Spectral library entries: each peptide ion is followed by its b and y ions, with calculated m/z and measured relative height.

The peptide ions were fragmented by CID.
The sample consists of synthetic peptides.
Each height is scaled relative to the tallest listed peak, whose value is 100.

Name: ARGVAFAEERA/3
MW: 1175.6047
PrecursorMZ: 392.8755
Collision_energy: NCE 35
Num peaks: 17
228.146 8 b2
252.624 2 y4 2+
288.143 10 y5 2+
301.674 4 b6 2+
337.193 9 b7 2+
361.677 3 y6 2+
375.199 16 y3
384.235 9 b4
401.714 4 b8 2+
455.272 3 b5
466.235 1 b9 2+
475.241 100 y9 2+
504.241 15 y4
553.291 17 y10 2+
575.278 4 y5
602.341 5 b6
673.378 2 b7

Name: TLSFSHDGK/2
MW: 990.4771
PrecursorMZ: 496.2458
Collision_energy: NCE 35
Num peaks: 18
147.113 2 y1
204.134 11 y2
215.139 20 b2
228.614 6 y4 2+
272.130 1 y5 2+
302.171 5 b3
319.161 4 y3
389.180 37 y7 2+
394.682 1 b7 2+
445.722 7 y8 2+
456.220 7 y4
536.271 4 b5
543.252 12 y5
673.330 3 b6
690.321 27 y6
777.353 100 y7
788.357 23 b7
845.379 5 b8

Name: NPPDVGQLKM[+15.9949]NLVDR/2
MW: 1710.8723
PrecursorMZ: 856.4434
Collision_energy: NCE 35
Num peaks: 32
309.156 2 b3
389.214 4 y3
424.183 6 b4
475.259 1 b9 2+
502.298 2 y4
523.251 4 b5
580.273 3 b6
595.322 3 y10 2+
616.341 8 y5
644.856 27 y11 2+
662.340 2 b12 2+
702.369 4 y12 2+
708.331 4 b7
711.874 1 b13 2+
750.896 74 y13 2+
763.377 14 y6
769.388 4 b14 2+
799.422 100 y14 2+
821.415 10 b8
891.472 8 y7
949.510 5 b9
1004.556 6 y8
1096.546 2 b10
1132.614 2 y9
1189.636 15 y10
1210.589 2 b11
1288.704 13 y11
1323.673 3 b12
1403.731 7 y12
1422.741 3 b13
1500.784 13 y13
1537.768 12 b14

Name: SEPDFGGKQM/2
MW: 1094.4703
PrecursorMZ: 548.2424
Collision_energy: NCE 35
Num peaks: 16
217.082 7 b2
278.117 2 y2
334.165 1 y6 2+
409.688 2 b8 2+
440.205 100 y8 2+
463.233 2 y4
473.717 10 b9 2+
504.726 2 y9 2+
520.255 22 y5
576.230 2 b5
633.251 1 b6
667.323 4 y6
782.350 1 y7
818.368 3 b8
879.403 18 y8
946.427 5 b9

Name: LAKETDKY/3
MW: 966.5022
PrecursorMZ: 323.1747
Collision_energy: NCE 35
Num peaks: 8
157.115 2 b3 2+
182.081 1 y1
185.128 2 b2
310.176 1 y2
392.198 14 y6 2+
425.203 2 y3
427.716 100 y7 2+
526.251 1 y4

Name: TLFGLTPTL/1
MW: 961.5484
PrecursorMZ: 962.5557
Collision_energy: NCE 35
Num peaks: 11
330.202 19 y3
362.207 2 b3
419.229 5 b4
431.250 37 y4
532.313 7 b5
544.334 4 y5
601.356 9 y6
633.361 100 b6
730.413 12 b7
748.424 37 y7
831.461 44 b8